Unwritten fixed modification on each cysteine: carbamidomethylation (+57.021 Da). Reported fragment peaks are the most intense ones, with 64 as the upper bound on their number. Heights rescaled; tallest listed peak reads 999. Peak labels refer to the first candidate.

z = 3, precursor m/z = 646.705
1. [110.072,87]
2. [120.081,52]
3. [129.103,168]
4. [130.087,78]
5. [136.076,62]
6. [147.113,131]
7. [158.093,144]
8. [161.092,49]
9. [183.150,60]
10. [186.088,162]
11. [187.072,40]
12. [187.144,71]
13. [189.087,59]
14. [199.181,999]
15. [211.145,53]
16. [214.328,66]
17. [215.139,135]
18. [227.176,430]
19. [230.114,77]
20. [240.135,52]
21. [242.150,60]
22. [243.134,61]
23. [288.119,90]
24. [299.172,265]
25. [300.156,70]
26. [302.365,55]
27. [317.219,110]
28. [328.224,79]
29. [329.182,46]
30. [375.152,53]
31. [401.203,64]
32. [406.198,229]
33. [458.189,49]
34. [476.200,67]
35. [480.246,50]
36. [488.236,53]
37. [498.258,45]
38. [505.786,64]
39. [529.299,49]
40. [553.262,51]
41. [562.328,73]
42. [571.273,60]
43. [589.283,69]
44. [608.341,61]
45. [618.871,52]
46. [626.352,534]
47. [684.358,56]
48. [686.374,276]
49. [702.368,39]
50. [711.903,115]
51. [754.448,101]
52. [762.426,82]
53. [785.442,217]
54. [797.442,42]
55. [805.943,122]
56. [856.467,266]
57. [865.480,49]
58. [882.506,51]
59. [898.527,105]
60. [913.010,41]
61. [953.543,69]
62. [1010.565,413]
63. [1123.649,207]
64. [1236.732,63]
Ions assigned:
| m/z | ion |
|---|---|
| 147.113 | y1 |
| 317.219 | y3 |
| 529.299 | y5 |
| 626.352 | y6 |
| 754.448 | y7 |
| 882.506 | y8 |
| 953.543 | y9 |
| 1010.565 | y10 |
| 505.786 | y10^2+ |
| 1123.649 | y11 |
| 562.328 | y11^2+ |
| 1236.732 | y12 |
| 618.871 | y12^2+ |
| 711.903 | y14^2+ |
| 762.426 | y15^2+ |
| 805.943 | y16^2+ |
| 856.467 | y17^2+ |
| 913.010 | y18^2+ |
| 227.176 | b2 |
| 328.224 | b3 |
| 702.368 | b7 |
| 129.103 | y1-H2O |
| 130.087 | y1-NH3 |
| 608.341 | y6-H2O |
| 865.480 | y8-NH3 |
| 684.358 | b7-H2O |
| 797.442 | b8-H2O |
| 199.181 | a2 |
| 161.092 | internal TS-CO |
| 187.072 | internal GE |
| 187.144 | internal LT-CO |
| 189.087 | internal TS |
| 215.139 | internal LT |
| 242.150 | internal IGA |
| 243.134 | internal EI |
| 288.119 | internal TGE |
| 300.156 | internal GEI |
| 375.152 | internal STGE |
| 401.203 | internal TGEI |
| 480.246 | internal PPDAV |
Plausible peptides: {"LLTSTGEIIGAQKPPDAVK": "99%"}
Modified residues: none | Elemental formula: C86H148N22O28 | Calculated mass: 1937.0833 Da | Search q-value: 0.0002 | Specificity: one end was not made by the enzyme | Residues the ladder does not order: G6-E7, P15-D16, A17-V18

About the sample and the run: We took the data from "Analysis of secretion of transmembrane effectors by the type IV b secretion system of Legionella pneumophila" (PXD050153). The sample comes from Legionella pneumophila. Protease used: trypsin. Instrument = Q Exactive; fragmentation = HCD.